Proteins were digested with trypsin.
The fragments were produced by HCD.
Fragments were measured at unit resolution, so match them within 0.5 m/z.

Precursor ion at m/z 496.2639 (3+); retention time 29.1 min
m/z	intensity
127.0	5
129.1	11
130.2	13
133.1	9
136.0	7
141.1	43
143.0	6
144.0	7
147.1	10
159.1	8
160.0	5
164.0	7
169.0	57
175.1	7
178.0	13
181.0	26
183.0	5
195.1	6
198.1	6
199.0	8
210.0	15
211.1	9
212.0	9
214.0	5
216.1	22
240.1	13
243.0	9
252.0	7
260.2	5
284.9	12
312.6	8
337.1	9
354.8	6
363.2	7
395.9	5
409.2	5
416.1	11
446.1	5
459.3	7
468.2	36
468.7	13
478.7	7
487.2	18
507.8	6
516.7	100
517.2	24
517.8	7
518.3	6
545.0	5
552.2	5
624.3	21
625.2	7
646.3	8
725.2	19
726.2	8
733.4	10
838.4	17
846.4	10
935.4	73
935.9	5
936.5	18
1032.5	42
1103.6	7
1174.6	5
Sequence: SQPAAPPLTHASGPR - 99%
Mass error: +0.7 ppm | Cleavages seen: 11 of 14 | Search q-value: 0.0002 | Observed mass: 1485.770 Da | Order taken from the database: S1-Q2, S12-P14
Labelled peaks: [(175.1, "y(1)+ +R"), (416.1, "y(4)+ +SGP"), (487.2, "y(5)+ +A"), (624.3, "y(6)+ +H"), (725.2, "y(7)+ +T"), (363.2, "y(7)++"), (838.4, "y(8)+ +L"), (935.4, "y(9)+ +P"), (468.2, "y(9)++"), (1032.5, "y(10)+ +P"), (516.7, "y(10)++"), (1103.6, "y(11)+ +A"), (1174.6, "y(12)+ +A"), (216.1, "b(2)+ +SQ"), (552.2, "b(6)+"), (459.3, "y(9)-H2O++"), (507.8, "y(10)-H2O++"), (199.0, "b(2)-NH3+"), (846.4, "b(9)-NH3+"), (312.6, "y(6)++ or y(9)+++"), (625.2, "y(6)+ M+1"), (726.2, "y(7)+ M+1")]